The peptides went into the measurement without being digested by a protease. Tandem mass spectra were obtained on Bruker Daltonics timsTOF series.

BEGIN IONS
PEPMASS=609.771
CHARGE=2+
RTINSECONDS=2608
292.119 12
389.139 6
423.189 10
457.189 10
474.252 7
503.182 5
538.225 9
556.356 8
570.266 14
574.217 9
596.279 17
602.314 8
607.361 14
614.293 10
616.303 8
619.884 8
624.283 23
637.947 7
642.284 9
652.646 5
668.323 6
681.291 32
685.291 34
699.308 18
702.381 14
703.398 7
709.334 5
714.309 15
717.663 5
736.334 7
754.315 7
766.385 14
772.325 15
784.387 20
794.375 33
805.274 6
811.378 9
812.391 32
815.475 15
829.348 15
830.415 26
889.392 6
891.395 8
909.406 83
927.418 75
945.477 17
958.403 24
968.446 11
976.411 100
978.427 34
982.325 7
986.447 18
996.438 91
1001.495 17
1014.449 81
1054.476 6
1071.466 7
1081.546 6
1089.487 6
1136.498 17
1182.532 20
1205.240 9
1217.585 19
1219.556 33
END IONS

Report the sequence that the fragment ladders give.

The precursor is at m/z 609.771, its charge is 2+, and its neutral mass is 1217.527 Da.

With water plus a proton (19.018) as the starting point, the y ladder from the C-terminus reads:
y 714.309: +695.291 = an unread stretch
y 829.348: +115.039 = D
y 976.411: +147.063 = F
y 1089.487: +113.076 = L/I
Interval from the last y ion to the full peptide (MH+): 129.05 = E

b series | from N-terminus | start H+ (1.007):
b 642.284: +641.277 = an unread stretch
b 699.308: +57.024 = G
b 812.391: +113.083 = L/I
b 927.418: +115.027 = D
b 1014.449: +87.031 = S
Subtracting water and the last b ion from MH+: 186.08 = W

The complement of y 714.309 lies 137.05 from b 642.284: H

The assignment is ELFDHGLDSW, and calculation gives its mass as 1217.535 Da. The mass differences alone cannot distinguish L from I.

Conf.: confident
Fragment assignments: y3-H2O 389.14 | a5 614.29 | b5-H2O 624.28 | b5 642.28 | b6-H2O 681.29 | b6 699.31 | y6 714.31 | a7 784.39 | b7-H2O 794.38 | b7 812.39 | y7 829.35 | b8-H2O 909.41 | b8 927.42 | y8-H2O 958.40 | y8 976.41 | a9 986.45 | b9-H2O 996.44 | b9 1014.45 | y9 1089.49